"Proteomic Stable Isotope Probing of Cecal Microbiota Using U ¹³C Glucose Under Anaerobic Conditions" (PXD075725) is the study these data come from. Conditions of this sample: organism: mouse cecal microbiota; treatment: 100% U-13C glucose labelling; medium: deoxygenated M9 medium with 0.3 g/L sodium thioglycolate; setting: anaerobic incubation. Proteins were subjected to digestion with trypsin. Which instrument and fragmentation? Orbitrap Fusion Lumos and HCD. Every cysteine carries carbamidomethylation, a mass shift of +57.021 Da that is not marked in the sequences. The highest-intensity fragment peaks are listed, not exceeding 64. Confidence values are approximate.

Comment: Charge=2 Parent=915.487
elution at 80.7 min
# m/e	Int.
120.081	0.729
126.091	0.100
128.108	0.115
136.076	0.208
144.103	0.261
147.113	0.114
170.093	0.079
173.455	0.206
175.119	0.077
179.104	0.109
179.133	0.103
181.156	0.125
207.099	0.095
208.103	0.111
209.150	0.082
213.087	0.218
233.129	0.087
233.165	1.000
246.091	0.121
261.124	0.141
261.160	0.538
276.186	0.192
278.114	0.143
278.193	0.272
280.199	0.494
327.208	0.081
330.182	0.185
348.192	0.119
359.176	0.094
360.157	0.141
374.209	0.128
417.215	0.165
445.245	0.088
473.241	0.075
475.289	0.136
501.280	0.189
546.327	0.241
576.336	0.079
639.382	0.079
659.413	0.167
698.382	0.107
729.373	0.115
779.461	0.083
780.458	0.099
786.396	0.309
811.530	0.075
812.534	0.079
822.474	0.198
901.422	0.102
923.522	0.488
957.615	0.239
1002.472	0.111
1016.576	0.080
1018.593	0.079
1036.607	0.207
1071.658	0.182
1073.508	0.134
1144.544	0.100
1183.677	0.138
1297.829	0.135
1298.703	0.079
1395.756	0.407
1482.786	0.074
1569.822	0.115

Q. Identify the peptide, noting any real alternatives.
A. FLSSPDFLTYLANTLK [99%]

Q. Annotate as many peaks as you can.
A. y1 = 147.113, y4 = 475.289, y5 = 546.327, y6 = 659.413, y7 = 822.474, y8 = 923.522, y9 = 1036.607, y10 = 1183.677, y11 = 1298.703, y12 = 1395.756, y12++ = 698.382, y13 = 1482.786, y14 = 1569.822, b2 = 261.160, b3 = 348.192, y9-H2O = 1018.593, b3-H2O = 330.182, b4-H2O = 417.215, a2 = 233.165, internal PD = 213.087, internal PDF = 360.157, internal PDFL = 473.241, immonium F = 120.081, immonium Y = 136.076

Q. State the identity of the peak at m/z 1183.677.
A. mz=1183.677; ion=y10; description=the last 10 residues (FLTYLANTLK), charge 1+